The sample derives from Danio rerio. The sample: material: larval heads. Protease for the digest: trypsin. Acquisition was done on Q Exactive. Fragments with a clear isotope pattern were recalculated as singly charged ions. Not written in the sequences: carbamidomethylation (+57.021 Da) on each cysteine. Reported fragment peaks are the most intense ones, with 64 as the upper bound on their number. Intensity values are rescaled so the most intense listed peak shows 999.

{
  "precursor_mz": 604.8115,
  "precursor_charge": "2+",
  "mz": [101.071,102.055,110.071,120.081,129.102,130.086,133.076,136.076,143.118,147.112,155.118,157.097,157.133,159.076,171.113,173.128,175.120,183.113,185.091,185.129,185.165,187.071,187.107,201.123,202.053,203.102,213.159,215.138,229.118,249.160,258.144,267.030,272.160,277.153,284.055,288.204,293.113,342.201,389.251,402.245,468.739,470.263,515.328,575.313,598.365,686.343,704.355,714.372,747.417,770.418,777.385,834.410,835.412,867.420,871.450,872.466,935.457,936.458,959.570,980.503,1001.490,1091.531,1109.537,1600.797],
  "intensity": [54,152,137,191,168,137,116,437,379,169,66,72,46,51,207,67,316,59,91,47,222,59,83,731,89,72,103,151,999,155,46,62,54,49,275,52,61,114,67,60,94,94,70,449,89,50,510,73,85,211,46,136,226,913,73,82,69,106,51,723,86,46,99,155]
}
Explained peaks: 175.120 is y1 +R, 288.204 is y2 +L, 389.251 is y3 +T, 575.313 is y5 +GE, 704.355 is y6 +E, 867.420 is y7 +Y, 980.503 is y8 +I, 1109.537 is y9 +E, 229.118 is b2 +VE, 342.201 is b3 +I, 686.343 is y6-H2O, 1091.531 is y9-H2O, 201.123 is a2, 159.076 is internal EG-CO, 187.071 is internal EG, 215.138 is internal TL, 249.160 is internal IY-CO, 277.153 is internal IY, 293.113 is internal YE, 102.055 is imm E, 136.076 is imm Y
ID: VEIYEGETLR
Assignment confidence: 99%
Mods: none; Molecular formula: C53H85N13O19; Error: -0.0 ppm; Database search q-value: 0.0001; From protein: Basement membrane-specific heparan sulfate proteoglycan core protein isoform X1 (hspg2, A0A8M9PWV8); Location: 2128-2137; Protein's organism: Danio rerio; Stretches of unproven order: G6-E7